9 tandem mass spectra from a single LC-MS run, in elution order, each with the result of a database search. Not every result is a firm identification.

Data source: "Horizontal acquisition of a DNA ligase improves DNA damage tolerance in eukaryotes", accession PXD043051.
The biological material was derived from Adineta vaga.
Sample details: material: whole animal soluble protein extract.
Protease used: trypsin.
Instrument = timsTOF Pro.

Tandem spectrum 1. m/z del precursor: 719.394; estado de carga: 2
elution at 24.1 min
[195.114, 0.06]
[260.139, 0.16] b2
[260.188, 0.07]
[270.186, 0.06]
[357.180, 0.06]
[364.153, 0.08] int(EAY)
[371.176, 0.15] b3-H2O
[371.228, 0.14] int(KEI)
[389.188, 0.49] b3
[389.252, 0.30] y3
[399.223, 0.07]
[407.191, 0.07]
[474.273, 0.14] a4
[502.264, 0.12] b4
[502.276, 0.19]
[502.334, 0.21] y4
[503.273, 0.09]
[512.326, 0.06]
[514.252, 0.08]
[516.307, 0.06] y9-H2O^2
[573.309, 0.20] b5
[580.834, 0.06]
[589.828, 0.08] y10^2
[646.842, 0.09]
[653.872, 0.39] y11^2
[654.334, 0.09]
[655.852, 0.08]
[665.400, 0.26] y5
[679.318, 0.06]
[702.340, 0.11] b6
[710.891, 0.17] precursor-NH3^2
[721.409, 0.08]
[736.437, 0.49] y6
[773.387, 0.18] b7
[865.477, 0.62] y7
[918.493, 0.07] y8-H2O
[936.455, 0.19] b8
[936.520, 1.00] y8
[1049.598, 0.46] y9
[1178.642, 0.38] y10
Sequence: MKEIAEAYLGK[Carbamidomethyl]K [fair, 65%]; else MKEIAEAYLGKK[Carbamidomethyl] [speculative, 5%]
Same sequence; the site is what is uncertain.

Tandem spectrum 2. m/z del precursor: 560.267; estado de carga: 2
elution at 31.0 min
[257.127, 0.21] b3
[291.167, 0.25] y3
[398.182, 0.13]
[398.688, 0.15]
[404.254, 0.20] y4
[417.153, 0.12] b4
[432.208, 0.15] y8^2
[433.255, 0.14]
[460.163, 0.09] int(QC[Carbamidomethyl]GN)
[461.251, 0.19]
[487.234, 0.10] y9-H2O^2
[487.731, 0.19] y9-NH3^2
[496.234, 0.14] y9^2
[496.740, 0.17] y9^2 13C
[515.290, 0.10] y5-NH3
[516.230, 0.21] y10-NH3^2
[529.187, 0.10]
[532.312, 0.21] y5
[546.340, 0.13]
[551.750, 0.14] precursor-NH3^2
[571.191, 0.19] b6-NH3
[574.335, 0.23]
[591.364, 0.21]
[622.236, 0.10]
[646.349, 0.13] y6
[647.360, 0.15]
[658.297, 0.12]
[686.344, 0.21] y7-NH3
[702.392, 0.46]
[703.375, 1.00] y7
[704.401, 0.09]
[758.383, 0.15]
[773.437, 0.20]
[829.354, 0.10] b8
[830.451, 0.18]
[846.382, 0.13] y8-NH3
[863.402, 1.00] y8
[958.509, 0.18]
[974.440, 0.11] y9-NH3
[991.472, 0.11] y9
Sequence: AGQC[Carbamidomethyl]GNQIGSK [firm, 99%]
Molecular formula: C43H74N16O17S | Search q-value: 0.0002 | Residues the ladder does not order: A1-G2, G9-K11

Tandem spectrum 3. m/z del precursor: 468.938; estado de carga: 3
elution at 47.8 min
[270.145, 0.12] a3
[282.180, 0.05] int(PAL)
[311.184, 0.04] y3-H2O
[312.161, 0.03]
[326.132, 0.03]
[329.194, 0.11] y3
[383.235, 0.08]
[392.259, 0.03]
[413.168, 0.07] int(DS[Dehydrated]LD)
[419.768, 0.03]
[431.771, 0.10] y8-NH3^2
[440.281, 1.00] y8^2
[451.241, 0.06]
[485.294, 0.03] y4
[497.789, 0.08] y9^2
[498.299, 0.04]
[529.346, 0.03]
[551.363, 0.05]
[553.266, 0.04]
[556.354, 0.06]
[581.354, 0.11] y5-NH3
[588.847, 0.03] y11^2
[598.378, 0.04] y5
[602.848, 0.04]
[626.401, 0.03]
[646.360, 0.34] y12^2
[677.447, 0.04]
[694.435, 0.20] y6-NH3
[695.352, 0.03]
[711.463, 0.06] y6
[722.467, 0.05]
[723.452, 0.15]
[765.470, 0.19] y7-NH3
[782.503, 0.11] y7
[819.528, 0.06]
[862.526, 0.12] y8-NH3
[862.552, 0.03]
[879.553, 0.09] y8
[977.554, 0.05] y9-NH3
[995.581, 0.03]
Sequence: IDS[Dehydrated]LDPALIRPGR [good, 85%]
Molecular formula: C62H105N19O18 | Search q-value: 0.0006 | Residues the ladder does not order: S3-L4, P11-R13

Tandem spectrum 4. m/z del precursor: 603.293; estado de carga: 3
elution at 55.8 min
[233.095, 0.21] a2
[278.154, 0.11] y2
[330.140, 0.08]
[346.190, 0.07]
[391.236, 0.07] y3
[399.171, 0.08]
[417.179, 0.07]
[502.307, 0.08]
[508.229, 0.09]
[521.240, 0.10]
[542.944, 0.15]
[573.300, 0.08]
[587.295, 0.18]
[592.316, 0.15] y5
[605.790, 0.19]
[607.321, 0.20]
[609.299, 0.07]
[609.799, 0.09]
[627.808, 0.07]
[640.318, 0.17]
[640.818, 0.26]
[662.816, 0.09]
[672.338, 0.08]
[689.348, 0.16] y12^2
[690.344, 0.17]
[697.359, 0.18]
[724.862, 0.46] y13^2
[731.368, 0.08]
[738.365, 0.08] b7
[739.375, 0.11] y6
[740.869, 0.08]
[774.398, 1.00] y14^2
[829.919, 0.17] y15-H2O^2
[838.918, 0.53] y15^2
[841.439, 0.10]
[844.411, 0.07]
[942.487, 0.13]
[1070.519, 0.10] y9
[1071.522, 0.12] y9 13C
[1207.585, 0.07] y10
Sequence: MEVAGIHETTFNSIMK [firm, 99%]
Molecular formula: C78H126N20O25S2 | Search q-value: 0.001 | Residues the ladder does not order: G5-I6, E8-T10, N12-S13, M15-K16

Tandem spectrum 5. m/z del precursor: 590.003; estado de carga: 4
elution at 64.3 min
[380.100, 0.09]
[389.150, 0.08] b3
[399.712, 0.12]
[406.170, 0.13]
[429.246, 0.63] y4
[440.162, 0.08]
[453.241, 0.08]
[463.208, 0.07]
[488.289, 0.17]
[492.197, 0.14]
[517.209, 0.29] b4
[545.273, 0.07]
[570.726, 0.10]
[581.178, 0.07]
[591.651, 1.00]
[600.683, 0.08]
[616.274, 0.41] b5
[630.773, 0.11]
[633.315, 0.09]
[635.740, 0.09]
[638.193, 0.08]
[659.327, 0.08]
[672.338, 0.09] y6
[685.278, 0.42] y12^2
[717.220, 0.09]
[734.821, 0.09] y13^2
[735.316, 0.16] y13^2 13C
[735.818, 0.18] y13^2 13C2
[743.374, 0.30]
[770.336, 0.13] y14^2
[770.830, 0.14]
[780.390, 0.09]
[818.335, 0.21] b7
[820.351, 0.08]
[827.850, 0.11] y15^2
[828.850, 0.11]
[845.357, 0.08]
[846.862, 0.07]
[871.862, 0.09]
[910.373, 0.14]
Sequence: IC[Carbamidomethyl]DQVSDAVLDAC[Carbamidomethyl]LSQDPNAK, carrying a calcium ion in place of two protons (+37.947 Da) at an undetermined site [tentative, 40%]

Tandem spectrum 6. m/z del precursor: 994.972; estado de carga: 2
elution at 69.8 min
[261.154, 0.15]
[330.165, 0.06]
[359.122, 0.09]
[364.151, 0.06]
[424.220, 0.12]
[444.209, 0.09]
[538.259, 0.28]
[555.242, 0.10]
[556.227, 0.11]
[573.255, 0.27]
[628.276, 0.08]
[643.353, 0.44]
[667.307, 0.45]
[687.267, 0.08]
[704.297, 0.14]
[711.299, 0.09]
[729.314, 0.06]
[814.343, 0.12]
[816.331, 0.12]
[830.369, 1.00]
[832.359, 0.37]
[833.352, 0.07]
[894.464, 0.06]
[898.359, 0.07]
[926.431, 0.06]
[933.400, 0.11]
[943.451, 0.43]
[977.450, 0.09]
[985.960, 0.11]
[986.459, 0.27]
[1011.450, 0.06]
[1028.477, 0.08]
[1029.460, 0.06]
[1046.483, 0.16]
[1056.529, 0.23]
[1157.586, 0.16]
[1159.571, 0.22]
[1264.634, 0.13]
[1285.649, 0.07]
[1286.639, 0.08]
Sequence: unknown

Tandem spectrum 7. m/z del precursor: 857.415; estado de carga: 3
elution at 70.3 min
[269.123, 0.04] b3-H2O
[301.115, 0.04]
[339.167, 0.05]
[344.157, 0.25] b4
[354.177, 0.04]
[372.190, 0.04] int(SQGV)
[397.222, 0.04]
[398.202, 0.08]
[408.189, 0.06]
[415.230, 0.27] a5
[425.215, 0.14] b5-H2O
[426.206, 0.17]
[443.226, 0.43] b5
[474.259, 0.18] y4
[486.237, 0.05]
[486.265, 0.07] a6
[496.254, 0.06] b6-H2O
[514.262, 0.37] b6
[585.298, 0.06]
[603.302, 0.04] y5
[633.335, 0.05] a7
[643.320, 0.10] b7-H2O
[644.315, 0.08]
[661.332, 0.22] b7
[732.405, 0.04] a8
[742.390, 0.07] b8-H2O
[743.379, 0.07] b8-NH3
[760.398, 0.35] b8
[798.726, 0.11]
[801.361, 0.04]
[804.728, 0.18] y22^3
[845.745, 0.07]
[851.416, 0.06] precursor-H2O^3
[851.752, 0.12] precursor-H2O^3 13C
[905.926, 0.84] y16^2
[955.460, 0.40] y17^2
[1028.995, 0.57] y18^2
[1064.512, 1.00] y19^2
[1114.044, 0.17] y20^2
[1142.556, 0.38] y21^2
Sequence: ASQGVAFVPISGWHGDNMIEPTEK [good, 90%]
Molecular formula: C114H172N30O36S | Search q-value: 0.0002 | Residues the ladder does not order: A1-S2, P9-I19, P21-K24

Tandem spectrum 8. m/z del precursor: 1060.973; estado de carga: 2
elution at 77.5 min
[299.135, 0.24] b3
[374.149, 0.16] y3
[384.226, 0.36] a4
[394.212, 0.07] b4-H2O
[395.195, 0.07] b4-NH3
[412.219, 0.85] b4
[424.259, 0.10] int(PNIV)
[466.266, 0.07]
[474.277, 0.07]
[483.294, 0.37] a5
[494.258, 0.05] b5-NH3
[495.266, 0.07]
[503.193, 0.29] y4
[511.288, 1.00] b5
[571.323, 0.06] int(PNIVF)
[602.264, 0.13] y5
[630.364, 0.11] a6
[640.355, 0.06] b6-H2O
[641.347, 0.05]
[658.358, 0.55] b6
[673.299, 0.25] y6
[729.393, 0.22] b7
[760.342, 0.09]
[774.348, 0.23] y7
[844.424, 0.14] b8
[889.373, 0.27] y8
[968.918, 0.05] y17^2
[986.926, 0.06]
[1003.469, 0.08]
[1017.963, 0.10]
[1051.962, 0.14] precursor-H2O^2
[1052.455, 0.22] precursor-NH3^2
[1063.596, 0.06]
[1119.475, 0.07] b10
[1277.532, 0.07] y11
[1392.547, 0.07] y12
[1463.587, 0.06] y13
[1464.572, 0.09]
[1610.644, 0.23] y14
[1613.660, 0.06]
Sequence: SPNIVFADC[Carbamidomethyl]DLDTAVEMSH [firm, 99%]
Molecular formula: C89H137N23O33S2 | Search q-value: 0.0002 | Residues the ladder does not order: S1-P2, C9-D10, M17-H19

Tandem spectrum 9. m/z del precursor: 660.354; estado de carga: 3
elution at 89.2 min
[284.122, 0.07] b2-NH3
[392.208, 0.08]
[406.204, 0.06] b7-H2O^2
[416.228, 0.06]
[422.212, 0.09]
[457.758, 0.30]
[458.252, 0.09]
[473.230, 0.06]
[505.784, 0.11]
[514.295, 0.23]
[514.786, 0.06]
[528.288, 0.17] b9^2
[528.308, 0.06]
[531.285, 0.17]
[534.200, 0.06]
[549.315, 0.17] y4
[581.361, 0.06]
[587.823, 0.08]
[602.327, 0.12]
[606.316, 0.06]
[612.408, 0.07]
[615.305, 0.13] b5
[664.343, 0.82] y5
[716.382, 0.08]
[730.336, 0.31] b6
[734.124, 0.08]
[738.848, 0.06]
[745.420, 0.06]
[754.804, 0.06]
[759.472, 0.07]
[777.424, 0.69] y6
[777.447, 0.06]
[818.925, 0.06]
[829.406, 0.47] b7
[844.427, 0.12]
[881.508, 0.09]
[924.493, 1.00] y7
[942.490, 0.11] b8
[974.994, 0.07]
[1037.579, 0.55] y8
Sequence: DK[Carbamidomethyl]EGKDVLLFIDNIFR [tentative, 45%]; else DKEGK[Carbamidomethyl]DVLLFIDNIFR [speculative, 20%]; else [Carbamidomethyl]-DKEGKDVLLFIDNIFR [speculative, 5%]
Same sequence; the site is what is uncertain.